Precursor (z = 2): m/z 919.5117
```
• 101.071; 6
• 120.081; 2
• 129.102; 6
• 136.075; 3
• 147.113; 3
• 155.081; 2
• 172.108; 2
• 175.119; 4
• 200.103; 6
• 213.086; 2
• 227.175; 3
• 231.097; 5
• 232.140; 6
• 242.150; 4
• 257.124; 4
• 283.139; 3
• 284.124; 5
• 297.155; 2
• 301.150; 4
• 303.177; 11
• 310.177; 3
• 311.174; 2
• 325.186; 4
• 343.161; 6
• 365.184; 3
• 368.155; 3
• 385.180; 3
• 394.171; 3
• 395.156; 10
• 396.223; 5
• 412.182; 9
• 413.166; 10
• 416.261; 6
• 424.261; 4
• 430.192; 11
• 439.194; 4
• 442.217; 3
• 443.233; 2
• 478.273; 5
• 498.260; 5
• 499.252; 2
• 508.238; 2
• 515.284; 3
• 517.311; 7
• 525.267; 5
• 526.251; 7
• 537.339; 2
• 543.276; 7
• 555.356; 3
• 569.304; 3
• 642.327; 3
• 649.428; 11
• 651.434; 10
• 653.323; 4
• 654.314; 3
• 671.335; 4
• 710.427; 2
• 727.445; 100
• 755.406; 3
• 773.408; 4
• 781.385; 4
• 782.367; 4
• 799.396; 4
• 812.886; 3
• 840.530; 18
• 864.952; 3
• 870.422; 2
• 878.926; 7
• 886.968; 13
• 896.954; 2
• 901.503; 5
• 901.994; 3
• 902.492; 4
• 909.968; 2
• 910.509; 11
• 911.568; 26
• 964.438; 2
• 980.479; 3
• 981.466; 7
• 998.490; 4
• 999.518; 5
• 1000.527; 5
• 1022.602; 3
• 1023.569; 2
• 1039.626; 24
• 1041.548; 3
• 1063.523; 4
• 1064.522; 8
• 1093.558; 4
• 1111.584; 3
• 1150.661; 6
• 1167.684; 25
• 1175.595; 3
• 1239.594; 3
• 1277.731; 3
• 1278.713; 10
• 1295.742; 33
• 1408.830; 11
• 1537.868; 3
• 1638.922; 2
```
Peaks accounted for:
m/z 101.071: a1+
m/z 172.108: a2+
m/z 175.119: y1+
m/z 200.103: b2+
m/z 213.086: int TE-H2O
m/z 231.097: int TE
m/z 232.140: y2+
m/z 242.150: int IQ
m/z 257.124: int QQ
m/z 283.139: b3-H2O+
m/z 284.124: b3-NH3+
m/z 301.150: b3+
m/z 303.177: y3+
m/z 385.180: int QQQ
m/z 412.182: b4-H2O+
m/z 413.166: b4-NH3+
m/z 416.261: y4+
m/z 430.192: b4+
m/z 499.252: int EIQQ
m/z 515.284: a5+
m/z 517.311: y5+
m/z 525.267: b5-H2O+
m/z 526.251: b5-NH3+
m/z 543.276: b5+
m/z 653.323: b6-H2O+
m/z 654.314: b6-NH3+
m/z 671.335: b6+
m/z 727.445: y7+
m/z 781.385: b7-H2O+
m/z 782.367: b7-NH3+
m/z 799.396: b7+
m/z 840.530: y8+
m/z 910.509: parent-H2O++
m/z 911.568: y9+
m/z 980.479: b9-H2O+
m/z 981.466: b9-NH3+
m/z 998.490: b9+
m/z 1022.602: y10-NH3+
m/z 1039.626: y10+
m/z 1093.558: b10-H2O+
m/z 1150.661: y11-NH3+
m/z 1167.684: y11+
m/z 1277.731: y12-H2O+
m/z 1278.713: y12-NH3+
m/z 1295.742: y12+
m/z 1408.830: y13+
m/z 1537.868: y14+
m/z 1638.922: y15+
Putative peptide: QATEIQQQAIPLTIAGR - 0.99
Mass error: +1.7 ppm; Intensity explained: 68%; Source protein: ATP-dependent RNA helicase, DEAD box family (VC_A0061, Q9KNA4); Residues: 27-43; Organism: Vibrio cholerae

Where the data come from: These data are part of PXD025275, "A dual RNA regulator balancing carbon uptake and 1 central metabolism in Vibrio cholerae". Sample from Vibrio cholerae O1 biovar El Tor str. N16961. Anti-FLAG co-immunoprecipitation from mid-log LB cultures; SP3 cleanup, reduction, alkylation, trypsin digestion; nanoLC on Acclaim PepMap C18 (50 cm) coupled to Q Exactive Plus; Proteome Discoverer SequestHT search. Recorded for this sample: material: cell lysate immunoprecipitate; genotype: wild type with empty vector control; treatment: anti-FLAG pull-down; medium: LB; time: mid-log phase. Digest: trypsin. The instrument in this experiment was Q Exactive Plus; ions were fragmented by HCD.